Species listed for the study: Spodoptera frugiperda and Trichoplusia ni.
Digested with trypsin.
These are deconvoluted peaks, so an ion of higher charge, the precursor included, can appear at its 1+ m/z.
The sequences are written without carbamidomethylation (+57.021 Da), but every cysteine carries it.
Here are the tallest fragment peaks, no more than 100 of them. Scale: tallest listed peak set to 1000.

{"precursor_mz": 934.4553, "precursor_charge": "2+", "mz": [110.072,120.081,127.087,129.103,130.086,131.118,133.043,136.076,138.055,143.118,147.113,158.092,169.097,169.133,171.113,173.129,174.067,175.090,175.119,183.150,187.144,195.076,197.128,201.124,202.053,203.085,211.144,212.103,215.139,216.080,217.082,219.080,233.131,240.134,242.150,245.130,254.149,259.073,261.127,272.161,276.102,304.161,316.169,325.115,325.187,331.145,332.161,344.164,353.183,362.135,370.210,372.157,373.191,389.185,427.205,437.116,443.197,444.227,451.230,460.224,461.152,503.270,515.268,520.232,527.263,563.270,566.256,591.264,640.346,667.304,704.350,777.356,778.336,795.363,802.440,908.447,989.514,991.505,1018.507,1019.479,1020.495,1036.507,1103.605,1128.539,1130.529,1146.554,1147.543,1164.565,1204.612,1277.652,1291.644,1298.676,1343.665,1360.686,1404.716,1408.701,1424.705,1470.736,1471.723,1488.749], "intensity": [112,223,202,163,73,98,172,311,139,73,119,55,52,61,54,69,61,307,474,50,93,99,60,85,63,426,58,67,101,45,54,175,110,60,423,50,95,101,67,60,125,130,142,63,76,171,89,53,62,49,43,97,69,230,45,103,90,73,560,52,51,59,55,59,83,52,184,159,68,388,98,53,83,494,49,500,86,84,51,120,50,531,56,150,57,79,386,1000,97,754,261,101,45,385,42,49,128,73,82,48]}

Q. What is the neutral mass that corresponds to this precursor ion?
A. 1866.896 Da, the result of (m/z minus 1.00728) times 2.

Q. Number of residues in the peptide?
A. 15 residues.

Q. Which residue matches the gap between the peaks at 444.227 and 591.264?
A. That is a gap of 147.037, so it matches methionine (M) with oxidation (residue mass 147.035).

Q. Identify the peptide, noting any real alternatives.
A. AMLQM[Oxidation]IQQLQTDFER 0.95 or AM[Oxidation]LQMIQQLQTDFER 0.05

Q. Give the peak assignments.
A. immonium F at 120.081, y1-NH3 at 158.092, a2 at 175.090, y1 at 175.119, b2 at 203.085, internal-TD at 217.082, internal-M[Oxidation]I-CO at 233.131, internal-LQ at 242.150, internal-ML at 245.130, internal-M[Oxidation]I at 261.127, internal-QM[Oxidation] at 276.102, y2 at 304.161, b3 at 316.169, internal-IQQ at 370.210, internal-MLQ at 373.191, internal-LQM[Oxidation] at 389.185, b4-NH3 at 427.205, b4 at 444.227, y3 at 451.230, b5-CH4SO at 527.263, a5 at 563.270, y4 at 566.256, b5 at 591.264, b6-CH4SO at 640.346, y5 at 667.304, b6 at 704.350, y6-H2O at 777.356, y6-NH3 at 778.336, y6 at 795.363, y7 at 908.447, y8-NH3 at 1019.479, y8 at 1036.507, y9-H2O at 1146.554, y9-NH3 at 1147.543, y9 at 1164.565, y10 at 1277.652, y11-CH4SO at 1360.686, y12-CH4SO at 1488.749

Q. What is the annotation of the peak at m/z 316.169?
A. Ion: b3. m/z: 316.169. Corresponds to the first 3 residues (AML), charge 1+.